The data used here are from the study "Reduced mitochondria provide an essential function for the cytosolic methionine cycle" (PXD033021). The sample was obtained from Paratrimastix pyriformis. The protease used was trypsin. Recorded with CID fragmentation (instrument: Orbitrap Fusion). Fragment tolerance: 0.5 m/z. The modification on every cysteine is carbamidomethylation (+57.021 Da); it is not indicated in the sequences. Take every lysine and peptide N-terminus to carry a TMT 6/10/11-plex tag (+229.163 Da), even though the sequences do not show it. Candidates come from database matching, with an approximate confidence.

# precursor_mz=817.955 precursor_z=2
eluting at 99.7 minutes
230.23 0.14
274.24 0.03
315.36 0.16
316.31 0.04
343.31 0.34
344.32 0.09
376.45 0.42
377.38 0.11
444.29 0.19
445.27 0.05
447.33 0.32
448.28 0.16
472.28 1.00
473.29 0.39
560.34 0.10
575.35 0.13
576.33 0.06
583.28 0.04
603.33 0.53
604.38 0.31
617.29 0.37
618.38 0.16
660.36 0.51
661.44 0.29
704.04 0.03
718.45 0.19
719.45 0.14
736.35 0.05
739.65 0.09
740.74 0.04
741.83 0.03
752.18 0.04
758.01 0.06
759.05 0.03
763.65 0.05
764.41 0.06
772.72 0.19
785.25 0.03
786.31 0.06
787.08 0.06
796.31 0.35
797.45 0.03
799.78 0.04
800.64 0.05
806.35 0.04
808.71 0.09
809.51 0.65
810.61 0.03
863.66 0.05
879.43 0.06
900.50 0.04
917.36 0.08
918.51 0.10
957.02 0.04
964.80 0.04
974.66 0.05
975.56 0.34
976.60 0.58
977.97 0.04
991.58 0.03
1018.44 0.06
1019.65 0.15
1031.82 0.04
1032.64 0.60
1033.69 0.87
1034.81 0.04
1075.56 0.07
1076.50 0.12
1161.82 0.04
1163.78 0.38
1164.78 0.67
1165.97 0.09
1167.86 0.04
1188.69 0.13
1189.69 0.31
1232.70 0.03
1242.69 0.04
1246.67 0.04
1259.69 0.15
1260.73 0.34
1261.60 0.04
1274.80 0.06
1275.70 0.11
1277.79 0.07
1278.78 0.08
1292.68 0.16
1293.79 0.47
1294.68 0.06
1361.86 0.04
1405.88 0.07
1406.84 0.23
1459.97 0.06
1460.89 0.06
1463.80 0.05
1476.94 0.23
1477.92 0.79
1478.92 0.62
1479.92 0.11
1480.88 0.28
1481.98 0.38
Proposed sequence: LEMGPCTGLAK - 99%
Backbone bonds with an ion: 9 of 10
Ions assigned:
315.36 → a1
343.31 → b1
376.45 → y1
377.38 → y1 iso1
444.29 → a2
447.33 → y2
472.28 → b2
473.29 → b2 iso1
560.34 → y3
575.35 → a3
603.33 → b3
617.29 → y4
618.38 → y4 iso1
660.36 → b4
661.44 → b4 iso1
718.45 → y5
917.36 → b6
975.56 → y7
1018.44 → b7
1032.64 → y8
1075.56 → b8
1163.78 → y9
1188.69 → b9
1259.69 → b10
1275.70 → y10-NH3
1292.68 → y10